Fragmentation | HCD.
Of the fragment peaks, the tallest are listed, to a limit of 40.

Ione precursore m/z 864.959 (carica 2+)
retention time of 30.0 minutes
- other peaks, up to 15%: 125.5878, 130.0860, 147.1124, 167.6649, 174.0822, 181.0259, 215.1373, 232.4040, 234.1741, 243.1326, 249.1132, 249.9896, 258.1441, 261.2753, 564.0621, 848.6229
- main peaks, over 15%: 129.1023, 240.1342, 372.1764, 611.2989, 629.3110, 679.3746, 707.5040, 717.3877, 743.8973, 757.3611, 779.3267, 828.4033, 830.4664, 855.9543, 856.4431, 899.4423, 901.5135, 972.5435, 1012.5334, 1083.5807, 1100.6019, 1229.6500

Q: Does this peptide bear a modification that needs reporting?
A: No modification to report.

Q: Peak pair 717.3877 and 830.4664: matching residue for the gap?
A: The spacing comes out at 113.0787. That corresponds to leucine or isoleucine (L/I), residue mass 113.0841.

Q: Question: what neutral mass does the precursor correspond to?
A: Take the m/z, subtract 1.00728, multiply what remains by 2, and you get 1727.903 Da.

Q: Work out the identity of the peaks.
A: 129.10 (y1-H2O); 130.09 (y1-NH3); 147.11 (y1); 215.14 (a2); 240.13 (internal-EK-H2O); 243.13 (b2); 258.14 (internal-EK); 372.18 (b3); 611.30 (b5-H2O); 629.31 (b5); 679.37 (y13^2); 717.39 (y7); 743.90 (y14^2); 757.36 (b6); 828.40 (b7); 830.47 (y8); 855.95 (precursor-H2O^2); 856.44 (precursor-NH3^2); 899.44 (b8); 901.51 (y9); 972.54 (y10); 1012.53 (b9); 1083.58 (y11-NH3); 1100.60 (y11); 1229.65 (y12)

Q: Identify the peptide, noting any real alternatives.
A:
#1 LEEKEQAALSQANGIK	0.99

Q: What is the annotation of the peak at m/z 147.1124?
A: The ion y1 gives the peak at m/z 147.1124; it corresponds to the last residue (K), charge 1+.

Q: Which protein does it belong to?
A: Tripartite motif-containing protein 16-like protein (TRIM16L, Q309B1), residues 21 to 36 (shared; other genes: 1).

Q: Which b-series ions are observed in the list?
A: b2, b3, b5, b6, b7, b8 and b9.